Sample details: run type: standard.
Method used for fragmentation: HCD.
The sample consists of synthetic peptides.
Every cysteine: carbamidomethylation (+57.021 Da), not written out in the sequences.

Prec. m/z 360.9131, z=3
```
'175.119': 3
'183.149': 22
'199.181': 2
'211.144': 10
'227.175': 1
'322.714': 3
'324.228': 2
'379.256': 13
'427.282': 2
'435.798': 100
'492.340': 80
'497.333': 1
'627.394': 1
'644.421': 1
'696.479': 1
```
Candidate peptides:
1) PLLLSLLRR, near certain
PTMs: none
Chemical formula: C50H93N15O11
Error: -0.4 ppm
Share of listed intensity explained: 99%
Cleavages seen: 5 of 8
Measured neutral mass: 1079.717 Da
Stretches of unproven order: S5-R8
Peak assignments:
175.119 → y1
183.149 → a2
199.181 → LL-CO internal
211.144 → b2
227.175 → LL internal
322.714 → y5++
324.228 → b3
379.256 → y6++
427.282 → y3-NH3
435.798 → y7++
492.340 → y8++
627.394 → y5-NH3
644.421 → y5